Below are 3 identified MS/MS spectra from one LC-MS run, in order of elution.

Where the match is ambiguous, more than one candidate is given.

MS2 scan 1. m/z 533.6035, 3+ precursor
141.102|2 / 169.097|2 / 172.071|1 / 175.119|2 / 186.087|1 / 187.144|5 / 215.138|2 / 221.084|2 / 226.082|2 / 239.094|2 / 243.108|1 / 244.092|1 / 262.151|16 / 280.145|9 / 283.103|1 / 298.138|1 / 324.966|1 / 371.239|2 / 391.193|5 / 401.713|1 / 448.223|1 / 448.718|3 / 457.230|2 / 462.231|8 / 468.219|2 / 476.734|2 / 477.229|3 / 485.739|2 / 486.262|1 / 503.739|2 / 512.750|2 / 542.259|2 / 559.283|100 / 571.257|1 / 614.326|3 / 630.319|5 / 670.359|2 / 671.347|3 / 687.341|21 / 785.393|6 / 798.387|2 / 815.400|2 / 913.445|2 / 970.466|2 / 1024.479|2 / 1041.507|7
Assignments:
y1 +R 175.119
y2 +S 262.151
y3 +E 391.193
y4 +A 462.231
y5 +P 559.283
y5^2+ 280.145
y6 +A 630.319
y7 +G 687.341
y8 +Q 815.400
b2 +TL 215.138
b3 +R 371.239
b6 +NQG 670.359
y5-17 542.259
b8-17^2+ 448.223
b9-17^2+ 476.734
a2 187.144
internal AP-28 141.102
internal AP 169.097
internal GN 172.071
internal QG 186.087
internal NQ 243.108
internal PAE 298.138
Suggested sequence: TLRNQGNQGAPAESR
Est. probability: 99%
Other contenders: none found
PTMs: none
From protein: Protocadherin-12 (PCDH12, Q9NPG4)
Organism: Homo sapiens

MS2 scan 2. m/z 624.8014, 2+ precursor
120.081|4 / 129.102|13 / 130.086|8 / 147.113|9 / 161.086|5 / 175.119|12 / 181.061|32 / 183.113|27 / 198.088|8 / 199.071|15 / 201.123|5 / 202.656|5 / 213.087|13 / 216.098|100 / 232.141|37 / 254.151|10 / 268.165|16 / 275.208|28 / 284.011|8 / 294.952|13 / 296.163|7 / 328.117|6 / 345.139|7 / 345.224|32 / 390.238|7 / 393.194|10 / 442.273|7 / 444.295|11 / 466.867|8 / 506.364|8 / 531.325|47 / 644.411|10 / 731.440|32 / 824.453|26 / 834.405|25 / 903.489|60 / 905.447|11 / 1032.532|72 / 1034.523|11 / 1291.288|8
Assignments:
y1 +R 175.119
y2 +G 232.141
y3 +I 345.224
y4 +V 444.295
y5 +S 531.325
y6 +I 644.411
y7 +S 731.440
y9 +GD 903.489
y10 +E 1032.532
b2 +SQ 216.098
b3 +E 345.139
b2-18 198.088
b2-17 199.071
b3-17 328.117
internal SI-18 183.113
internal SI 201.123
Suggested sequence: SQEGDSISVIGR with an M+1 precursor
Est. probability: 90%
Other contenders: none found
PTMs: none
From protein: Carboxypeptidase D (CPD, O75976)
Organism: Homo sapiens

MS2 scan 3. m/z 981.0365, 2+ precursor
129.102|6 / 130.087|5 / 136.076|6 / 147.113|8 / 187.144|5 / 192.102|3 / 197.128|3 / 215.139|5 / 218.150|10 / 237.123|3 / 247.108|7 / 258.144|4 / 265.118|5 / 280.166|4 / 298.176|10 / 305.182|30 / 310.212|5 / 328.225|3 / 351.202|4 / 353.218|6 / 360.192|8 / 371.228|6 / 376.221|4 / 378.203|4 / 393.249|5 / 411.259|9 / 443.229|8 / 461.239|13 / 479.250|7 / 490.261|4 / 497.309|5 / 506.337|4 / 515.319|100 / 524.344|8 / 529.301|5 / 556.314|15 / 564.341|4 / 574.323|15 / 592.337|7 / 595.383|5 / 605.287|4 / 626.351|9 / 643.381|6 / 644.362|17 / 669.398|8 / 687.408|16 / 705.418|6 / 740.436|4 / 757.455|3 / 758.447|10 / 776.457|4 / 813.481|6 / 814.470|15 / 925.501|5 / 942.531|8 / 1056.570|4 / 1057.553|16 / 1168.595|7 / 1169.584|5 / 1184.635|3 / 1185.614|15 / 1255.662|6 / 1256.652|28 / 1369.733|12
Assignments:
y1 +K 147.113
y2 +A 218.150
y3 +S 305.182
y5 +PL 515.319
y6 +Q[Deamidated] 644.362
y8 +GL 814.470
y9 +Q 942.531
y10 +D 1057.553
y11 +Q 1185.614
y12 +A 1256.652
y13 +L 1369.733
b2 +YT 265.118
b3 +L 378.203
b4 +T 479.250
b5 +L 592.337
b6 +L 705.418
b7 +A 776.457
y1-18 129.102
y1-17 130.087
y5-18 497.309
y6-18 626.351
y9-17 925.501
y11-17 1168.595
b2-18 247.108
b3-18 360.192
b4-18 461.239
b5-18 574.323
b6-18 687.408
b7-18 758.447
a2 237.123
a5 564.341
internal TL-28 187.144
internal TL-18 197.128
internal TL 215.139
internal PLS-18 280.166
internal PLS 298.176
internal LTL-18 310.212
internal LTL 328.225
immonium Y 136.076
Suggested sequence: YTLTLLAQDQGLQ[Deamidated]PLSAK
Est. probability: 98%
Other contenders: none found
PTMs: deamidation on Q13
From protein: Protocadherin-12 (PCDH12, Q9NPG4)
Organism: Homo sapiens

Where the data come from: Organism of origin: Homo sapiens. Peptides were produced with trypsin as the protease. The technique used to fragment the peptides was HCD.